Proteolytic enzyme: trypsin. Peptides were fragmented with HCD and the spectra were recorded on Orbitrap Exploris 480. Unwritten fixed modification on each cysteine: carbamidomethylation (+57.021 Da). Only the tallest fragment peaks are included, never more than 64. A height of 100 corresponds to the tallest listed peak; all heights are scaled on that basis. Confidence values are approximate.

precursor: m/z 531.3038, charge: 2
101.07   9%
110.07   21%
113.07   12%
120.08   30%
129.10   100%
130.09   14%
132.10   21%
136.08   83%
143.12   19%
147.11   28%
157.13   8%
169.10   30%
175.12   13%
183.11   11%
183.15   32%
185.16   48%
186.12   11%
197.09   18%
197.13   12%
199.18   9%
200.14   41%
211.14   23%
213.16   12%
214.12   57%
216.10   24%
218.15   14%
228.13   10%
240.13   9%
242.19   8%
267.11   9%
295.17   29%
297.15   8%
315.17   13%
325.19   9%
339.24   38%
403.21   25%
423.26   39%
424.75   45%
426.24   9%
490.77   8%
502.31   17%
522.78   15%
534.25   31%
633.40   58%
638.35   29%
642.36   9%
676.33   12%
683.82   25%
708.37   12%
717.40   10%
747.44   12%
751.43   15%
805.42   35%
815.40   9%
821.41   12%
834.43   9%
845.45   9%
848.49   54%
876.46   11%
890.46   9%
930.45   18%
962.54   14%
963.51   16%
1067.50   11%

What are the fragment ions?
y1 (132.10), y2 (295.17), y3 (423.26), y5 (633.40), y6 (747.44), y7 (848.49), y7++ (424.75), y8 (962.54), b2 (214.12), b3 (315.17), b2-NH3 (197.09), b3-H2O (297.15), a2 (186.12), int. NPI (325.19), int. PIK (339.24), int. TNPI (426.24), int. PIKY (502.31), imm(Y) (136.08)

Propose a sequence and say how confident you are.
VNTNPIKYL 99%